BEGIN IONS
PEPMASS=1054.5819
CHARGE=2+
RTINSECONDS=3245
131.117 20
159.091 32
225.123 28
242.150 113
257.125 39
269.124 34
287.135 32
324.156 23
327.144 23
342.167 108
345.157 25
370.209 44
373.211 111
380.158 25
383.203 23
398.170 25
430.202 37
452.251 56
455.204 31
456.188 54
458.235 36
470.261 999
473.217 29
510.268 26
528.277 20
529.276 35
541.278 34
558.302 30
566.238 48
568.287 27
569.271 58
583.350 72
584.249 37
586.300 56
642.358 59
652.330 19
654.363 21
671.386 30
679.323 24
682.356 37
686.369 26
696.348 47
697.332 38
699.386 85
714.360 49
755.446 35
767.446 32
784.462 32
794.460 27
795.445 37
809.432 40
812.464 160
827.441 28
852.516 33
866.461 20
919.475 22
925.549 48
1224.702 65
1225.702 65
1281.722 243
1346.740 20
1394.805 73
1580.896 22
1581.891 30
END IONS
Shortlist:
* IQQGTWIGPFQGVLLPPEK (prob. 99%)
Chemical formula: C100H154N24O26
Cleavages seen: 10 of 18
Observed mass: 2107.149 Da
Peak identities:
mz,ion
373.211,y3
470.261,y4
583.350,y5
852.516,y8
1224.702,y11
1281.722,y12
1394.805,y13
1580.896,y14
242.150,b2
370.209,b3
528.277,b5
714.360,b6
827.441,b7
452.251,y4-H2O
225.123,b2-NH3
510.268,b5-H2O
696.348,b6-H2O
697.332,b6-NH3
809.432,b7-H2O
866.461,b8-H2O
257.125,internal QQ
269.124,internal QGT-H2O
287.135,internal QGT
324.156,internal PPE
327.144,internal GTW-H2O
345.157,internal GTW
473.217,internal QGTW
529.276,internal PFQGV
642.358,internal PFQGVL
159.091,Imm-W
1225.702,y11 isotope
1581.891,y14 isotope

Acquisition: Conditions of this sample: run type: standard. MS/MS fragmentation: HCD. Origin: chemical peptide synthesis.